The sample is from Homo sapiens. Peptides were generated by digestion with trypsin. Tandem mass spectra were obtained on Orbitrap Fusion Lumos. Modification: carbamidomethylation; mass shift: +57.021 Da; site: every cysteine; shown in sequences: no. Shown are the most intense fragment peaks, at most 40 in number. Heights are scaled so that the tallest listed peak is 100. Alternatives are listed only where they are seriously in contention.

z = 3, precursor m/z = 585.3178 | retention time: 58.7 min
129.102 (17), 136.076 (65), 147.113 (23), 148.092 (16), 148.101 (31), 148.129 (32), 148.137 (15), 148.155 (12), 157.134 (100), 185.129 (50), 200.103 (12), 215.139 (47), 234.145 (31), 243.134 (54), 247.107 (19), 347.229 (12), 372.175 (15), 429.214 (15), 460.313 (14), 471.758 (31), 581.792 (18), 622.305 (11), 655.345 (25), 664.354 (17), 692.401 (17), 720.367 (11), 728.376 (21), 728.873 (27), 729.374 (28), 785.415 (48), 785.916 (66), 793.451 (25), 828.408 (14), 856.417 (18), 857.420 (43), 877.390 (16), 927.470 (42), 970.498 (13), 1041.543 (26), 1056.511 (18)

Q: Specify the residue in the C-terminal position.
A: It is lysine (K).

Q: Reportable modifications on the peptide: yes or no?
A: No modifications to list.

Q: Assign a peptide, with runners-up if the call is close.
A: {"ALLEEYNKTTMLLSK": "99%"}

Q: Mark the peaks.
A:
* 147.113 = y1
* 234.145 = y2
* 347.229 = y3
* 460.313 = y4
* 692.401 = y6
* 793.451 = y7
* 664.354 = y11++
* 728.873 = y12++
* 785.415 = y13++
* 185.129 = b2
* 129.102 = y1-H2O
* 655.345 = y11-H2O++
* 157.134 = a2
* 215.139 = LE-CO internal
* 243.134 = LE internal
* 372.175 = LEE internal
* 136.076 = Y immonium
* 729.374 = y12++ isotope
* 785.916 = y13++ isotope